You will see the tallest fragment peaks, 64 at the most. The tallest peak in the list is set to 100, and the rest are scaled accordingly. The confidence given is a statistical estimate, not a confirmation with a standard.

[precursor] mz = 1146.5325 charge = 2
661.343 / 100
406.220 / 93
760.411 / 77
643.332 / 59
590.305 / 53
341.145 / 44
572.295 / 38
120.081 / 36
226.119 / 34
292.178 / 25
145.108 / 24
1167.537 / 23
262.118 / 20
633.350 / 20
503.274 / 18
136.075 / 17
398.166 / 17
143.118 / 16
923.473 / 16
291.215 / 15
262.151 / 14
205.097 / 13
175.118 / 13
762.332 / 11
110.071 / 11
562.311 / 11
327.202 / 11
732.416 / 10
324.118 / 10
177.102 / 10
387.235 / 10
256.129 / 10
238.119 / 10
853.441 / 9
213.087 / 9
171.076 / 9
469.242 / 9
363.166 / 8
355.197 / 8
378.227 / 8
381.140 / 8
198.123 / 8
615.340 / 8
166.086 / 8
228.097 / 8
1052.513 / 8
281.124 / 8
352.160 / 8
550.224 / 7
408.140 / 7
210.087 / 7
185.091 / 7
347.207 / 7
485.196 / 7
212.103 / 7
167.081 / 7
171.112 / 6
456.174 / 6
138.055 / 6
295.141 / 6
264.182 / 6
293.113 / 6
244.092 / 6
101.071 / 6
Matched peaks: 166.086 y(1) +F, 292.178 b(1) +[iTRAQ4plex]-F, 406.220 b(2) +N, 503.274 b(3) +P, 590.305 b(4) +S, 661.343 b(5) +A, 760.411 b(6) +V, 923.473 b(7) +Y, 1052.513 b(8) +E, 1167.537 b(9) +D, 572.295 b(4)-H2O, 643.332 b(5)-H2O, 264.182 a(1), 378.227 a(2), 562.311 a(4), 633.350 a(5), 732.416 a(6), 143.118 internal-AV-CO, 167.081 internal-PS-H2O, 171.112 internal-AV, 177.102 internal-GF-CO, 185.091 internal-PS, 198.123 internal-PQ-CO, 205.097 internal-GF, 212.103 internal-NP, 213.087 internal-DP, 226.119 internal-PQ, 238.119 internal-PSA-H2O, 244.092 internal-QD, 256.129 internal-PSA, 262.118 internal-GFG, 293.113 internal-YE, 341.145 internal-DPQ, 355.197 internal-PSAV, 363.166 internal-TGFG, 398.166 internal-PQDG, 408.140 internal-YED, 456.174 internal-DPQD, 485.196 internal-PQDGS, 101.071 Q immonium, 120.081 F immonium, 136.075 Y immonium, 145.108 intact tag
Sequence: [iTRAQ4plex]-FNPSAVYEDPQDGSTGFGLF [confident]
Molecular formula: C102[13C]3H146N23[15N]O34
Calculated monoisotopic mass: 2291.0504 Da
Backbone bonds with an ion: 10 of 19
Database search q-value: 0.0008
Source protein: Lysozyme-like protein 4 (Lyzl4, Q9D925)
Species: Mus musculus
Neutral mass: 2291.050 Da
Peptide ends: one end was not made by the enzyme

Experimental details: The sample was obtained from Mus musculus. Sample conditions: material: sperm; itraq mix: Cmtm4 knockout and wild type. Digested with trypsin. MS instrument: Q Exactive.